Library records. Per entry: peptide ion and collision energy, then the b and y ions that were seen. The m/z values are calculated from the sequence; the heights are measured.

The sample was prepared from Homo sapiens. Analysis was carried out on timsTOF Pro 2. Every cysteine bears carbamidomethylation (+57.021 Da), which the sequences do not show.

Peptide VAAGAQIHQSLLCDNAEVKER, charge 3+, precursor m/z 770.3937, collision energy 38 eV
366.21		291 <y6++>
432.26		986 <y3>
498.27		468 <b6>
531.32		379 <y4>
538.80		999 <b11++>
560.76		670 <y9++>
595.34		152 <b12++>
660.37		266 <y5>
717.36		329 <y12++>
731.40		557 <y6>
732.87		430 <b14++>
748.41		303 <b8>
825.41		126 <b16++>
845.45		405 <y7>
849.92		493 <y14++>
906.46		544 <y15++>
960.47		405 <y8>
963.50		594 <b10>
1034.52		354 <y18++>
1070.03		493 <y19++>
1105.55		594 <y20++>
1120.51		303 <y9>
1189.67		126 <b12>

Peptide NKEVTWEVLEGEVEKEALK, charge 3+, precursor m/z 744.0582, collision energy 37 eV
243.15		460 <b2>
294.69		530 <y5++>
331.23		345 <y3>
372.19		999 <b3>
408.74		539 <y7++>
444.22		239 <b7++>
460.28		327 <y4>
471.26		725 <b4>
473.27		97 <y8++>
501.78		486 <y9++>
550.29		274 <b9++>
566.30		106 <y10++>
572.30		513 <b5>
588.37		442 <y5>
622.84		601 <y11++>
672.37		469 <y12++>
717.41		433 <y6>
736.90		451 <y13++>
758.38		504 <b6>
816.48		345 <y7>
829.94		575 <y14++>
880.46		97 <y15++>
887.43		663 <b7>
929.99		539 <y16++>
945.53		97 <y8>
950.47		106 <b16++>
985.99		97 <b17++>
986.49		230 <b8>
994.51		893 <y17++>
1002.55		424 <y9>
1042.53		248 <b18++>
1099.58		212 <b9>
1131.59		548 <y10>
1228.62		433 <b10>
1244.67		300 <y11>
1343.74		177 <y12>
1472.78		548 <y13>
1513.75		203 <b13>

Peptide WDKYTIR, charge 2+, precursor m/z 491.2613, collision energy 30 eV
389.25		249 <y3>
552.31		999 <y4>
593.27		118 <b4>
680.41		548 <y5>
795.44		259 <y6>

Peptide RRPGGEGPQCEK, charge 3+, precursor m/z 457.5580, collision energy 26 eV
276.16		402 <y2>
327.18		350 <b6++>
355.69		408 <b7++>
436.19		138 <y3>
468.24		999 <b9++>
481.21		132 <y9++>
524.31		253 <b5>
548.26		333 <b10++>
612.78		833 <b11++>
718.32		224 <y6>
1058.46		310 <y10>

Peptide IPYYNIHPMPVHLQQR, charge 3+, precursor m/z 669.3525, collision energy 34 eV
303.18		367 <y2>
341.19		678 <y5++>
374.21		101 <b3>
431.24		522 <y3>
439.25		449 <y7++>
451.23		999 <b7++>
499.76		275 <b8++>
504.77		247 <y8++>
537.27		935 <b4>
544.32		284 <y4>
553.30		559 <y9++>
621.83		92 <y10++>
651.31		101 <b5>
663.34		495 <b11++>
681.38		192 <y5>
735.39		431 <y12++>
764.40		312 <b6>
780.45		238 <y6>
816.92		770 <y13++>
877.50		385 <y7>
898.46		229 <y14++>
901.46		632 <b7>
916.47		898 <b15++>
946.98		257 <y15++>
1008.54		449 <y8>
1105.59		578 <y9>
1242.65		358 <y10>
1355.74		321 <y11>

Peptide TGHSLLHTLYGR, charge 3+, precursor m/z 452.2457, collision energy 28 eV
232.14		377 <y2>
296.14		277 <b3>
373.70		449 <y6++>
383.17		494 <b4>
395.20		516 <y3>
424.22		316 <b8++>
430.24		55 <y7++>
496.25		272 <b5>
508.29		793 <y4>
530.30		61 <y9++>
609.34		999 <y5>
746.39		144 <y6>
859.48		222 <y7>
1059.59		438 <y9>

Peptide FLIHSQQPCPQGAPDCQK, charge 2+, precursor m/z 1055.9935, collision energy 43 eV
261.16		252 <b2>
435.20		348 <y3>
511.30		370 <b4>
598.33		281 <b5>
647.28		999 <y5>
726.39		459 <b6>
775.34		281 <y7>
854.45		281 <b7>
1000.45		229 <y9>
1111.54		333 <b9>
1160.48		178 <y10>
1208.59		289 <b10>
1257.54		207 <y11>
1336.65		163 <b11>
1385.59		185 <y12>
1464.71		326 <b13>
1513.65		155 <y13>
1600.68		296 <y14>
1676.78		89 <b15>

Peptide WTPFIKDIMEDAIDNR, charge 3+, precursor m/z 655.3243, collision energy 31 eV
259.14		999 <y4++>
288.13		465 <b2>
289.16		829 <y2>
404.19		329 <y3>
517.27		397 <y4>
588.31		522 <y5>
660.32		818 <y11++>
703.34		227 <y6>
716.86		897 <y12++>
790.39		477 <y13++>
832.38		863 <y7>
838.92		295 <y14++>
963.42		329 <y8>
1076.50		261 <y9>
1191.53		227 <y10>
1319.63		114 <y11>

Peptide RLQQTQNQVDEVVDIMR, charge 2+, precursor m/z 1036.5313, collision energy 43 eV
270.19		999 <b2>
419.24		302 <y3>
732.41		460 <y6>
861.45		302 <y7>
869.46		486 <b7>
1211.61		486 <b10>

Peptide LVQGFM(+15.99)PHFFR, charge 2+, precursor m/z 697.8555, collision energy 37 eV
322.19		239 <y2>
341.22		677 <b3>
398.24		395 <b4>
469.26		510 <y3>
606.31		520 <y4>
692.34		114 <b6>
703.37		999 <y5>
850.40		239 <y6>
926.46		229 <b8>
997.47		385 <y7>
1054.49		562 <y8>
1182.55		448 <y9>

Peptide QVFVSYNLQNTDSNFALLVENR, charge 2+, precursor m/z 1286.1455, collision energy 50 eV
418.20		904 <y3>
474.27		571 <b4>
517.27		999 <y4>
561.30		349 <b5>
630.36		396 <y5>
724.37		650 <b6>
743.44		159 <y6>
814.48		396 <y7>
838.41		539 <b7>
961.55		412 <y8>
1162.62		238 <y10>
1277.65		159 <y11>
1409.67		159 <b12>
1492.74		555 <y13>

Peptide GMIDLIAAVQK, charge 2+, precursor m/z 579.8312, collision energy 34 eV
275.17		628 <y2>
374.24		653 <y3>
417.18		717 <b4>
445.28		615 <y4>
516.31		999 <y5>
629.40		128 <y6>
742.48		474 <y7>
857.51		819 <y8>
970.59		384 <y9>